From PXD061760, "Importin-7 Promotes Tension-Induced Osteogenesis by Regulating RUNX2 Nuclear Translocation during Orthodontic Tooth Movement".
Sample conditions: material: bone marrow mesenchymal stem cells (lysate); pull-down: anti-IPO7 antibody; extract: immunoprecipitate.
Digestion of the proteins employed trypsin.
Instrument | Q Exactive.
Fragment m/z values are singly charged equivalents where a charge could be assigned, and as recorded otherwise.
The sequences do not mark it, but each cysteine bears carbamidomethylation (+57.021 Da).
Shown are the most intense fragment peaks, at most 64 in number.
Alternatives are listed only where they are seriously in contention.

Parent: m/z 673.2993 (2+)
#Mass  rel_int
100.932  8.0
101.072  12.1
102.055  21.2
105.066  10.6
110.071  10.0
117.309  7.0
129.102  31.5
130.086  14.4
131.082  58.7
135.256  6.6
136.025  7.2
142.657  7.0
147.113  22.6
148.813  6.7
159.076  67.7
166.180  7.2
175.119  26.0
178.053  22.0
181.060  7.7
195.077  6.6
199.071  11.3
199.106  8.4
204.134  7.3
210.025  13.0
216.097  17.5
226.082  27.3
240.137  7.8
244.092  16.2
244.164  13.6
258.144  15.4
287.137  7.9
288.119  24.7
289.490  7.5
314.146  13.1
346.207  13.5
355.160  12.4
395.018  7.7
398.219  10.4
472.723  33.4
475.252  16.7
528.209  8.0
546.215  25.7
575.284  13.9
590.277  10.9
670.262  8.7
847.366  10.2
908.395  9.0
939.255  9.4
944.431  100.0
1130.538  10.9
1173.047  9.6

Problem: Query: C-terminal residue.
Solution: Lysine, written K.

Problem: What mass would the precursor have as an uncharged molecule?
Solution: Mass (neutral) 1344.584 Da, computed as (m/z − 1.00728) × 2.

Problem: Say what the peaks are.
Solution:
101.072	imm(Q)
102.055	imm(E)
129.102	y1-H2O+
130.086	y1-NH3+
131.082	a2+
147.113	y1+
159.076	b2+
216.097	internal EN-CO
226.082	internal EN-H2O
244.092	internal EN
258.144	y2-NH3+
288.119	b3+
346.207	y3+
355.160	internal PEQ
472.723	y8++
475.252	y4+
590.277	y5+
944.431	y8+

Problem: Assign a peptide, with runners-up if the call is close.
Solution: SAENPEQDEAQK
Probability: 0.99

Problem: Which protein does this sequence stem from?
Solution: Sterol O-acyltransferase 1 (Soat1, O70536), residues 15 to 26.